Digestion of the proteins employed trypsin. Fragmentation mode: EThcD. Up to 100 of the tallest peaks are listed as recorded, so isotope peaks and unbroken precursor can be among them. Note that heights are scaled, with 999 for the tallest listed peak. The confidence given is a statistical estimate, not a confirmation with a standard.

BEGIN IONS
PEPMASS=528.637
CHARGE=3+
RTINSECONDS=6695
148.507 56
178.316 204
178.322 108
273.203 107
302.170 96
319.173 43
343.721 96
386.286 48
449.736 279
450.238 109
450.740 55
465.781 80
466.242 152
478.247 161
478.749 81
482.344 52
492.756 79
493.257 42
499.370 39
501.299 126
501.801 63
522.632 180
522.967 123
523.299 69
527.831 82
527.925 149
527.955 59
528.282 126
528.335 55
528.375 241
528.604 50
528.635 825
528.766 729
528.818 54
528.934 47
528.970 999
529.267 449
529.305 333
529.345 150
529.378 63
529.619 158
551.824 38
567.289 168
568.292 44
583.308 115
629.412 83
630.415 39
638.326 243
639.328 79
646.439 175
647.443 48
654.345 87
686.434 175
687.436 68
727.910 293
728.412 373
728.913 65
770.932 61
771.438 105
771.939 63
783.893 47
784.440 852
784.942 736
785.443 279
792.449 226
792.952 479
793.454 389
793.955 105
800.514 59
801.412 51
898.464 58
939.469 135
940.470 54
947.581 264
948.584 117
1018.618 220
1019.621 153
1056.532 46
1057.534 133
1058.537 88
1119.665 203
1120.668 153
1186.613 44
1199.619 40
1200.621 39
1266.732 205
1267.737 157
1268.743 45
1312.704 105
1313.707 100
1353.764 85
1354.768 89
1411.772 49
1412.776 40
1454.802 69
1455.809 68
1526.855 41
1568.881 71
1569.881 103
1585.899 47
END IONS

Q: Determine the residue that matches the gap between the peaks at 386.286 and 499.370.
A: The difference is 113.084, which corresponds to leucine or isoleucine (L/I), residue mass 113.084.

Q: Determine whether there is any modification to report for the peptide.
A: No, none.

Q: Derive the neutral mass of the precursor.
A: Computed: 1582.889 Da. Method: (m/z − 1.00728) × 3.

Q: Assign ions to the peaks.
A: 273.203 = c2 | 319.173 = z3 | 343.721 = b6^2 | 386.286 = c3 | 449.736 = y8^2 | 450.238 = y8^2 isotope | 450.740 = y8^2 2nd isotope | 465.781 = b8^2 | 466.242 = z4 | 478.247 = y9^2 | 478.749 = y9^2 isotope | 482.344 = b4 | 499.370 = c4 | 501.299 = b9^2 | 501.801 = b9^2 isotope | 522.632 = prec-H2O^3 | 522.967 = prec-H2O^3 isotope | 523.299 = prec-H2O^3 2nd isotope | 528.635 = prec^3 | 551.824 = b10^2 | 567.289 = z5 | 568.292 = z5 isotope | 583.308 = y5 | 629.412 = b5 | 630.415 = b5 isotope | 638.326 = z6 | 639.328 = z6 isotope | 646.439 = c5 | 647.443 = c5 isotope | 654.345 = y6 | 686.434 = b6 | 687.436 = b6 isotope | 727.910 = c13^2 | 728.412 = c13^2 isotope | 728.913 = c13^2 2nd isotope | 792.449 = prec^2 | 800.514 = c7 | 801.412 = y7 | 898.464 = y8 | 939.469 = z9 | 940.470 = z9+H | 947.581 = c8 | 948.584 = c8 isotope | 1018.618 = c9 | 1019.621 = c9 isotope | 1119.665 = c10 | 1120.668 = c10 isotope | 1199.619 = z11 | 1200.621 = z11+H | 1266.732 = c11 | 1267.737 = c11 isotope | 1268.743 = c11 2nd isotope | 1312.704 = z12 | 1313.707 = z12+H | 1353.764 = c12 | 1354.768 = c12 isotope | 1411.772 = z13 | 1412.776 = z13+H | 1454.802 = c13 | 1455.809 = c13 isotope

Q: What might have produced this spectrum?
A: RVILFGPFATFSTK
Reliability: 99%

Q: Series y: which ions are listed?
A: y5, y6, y7, y8 and y9.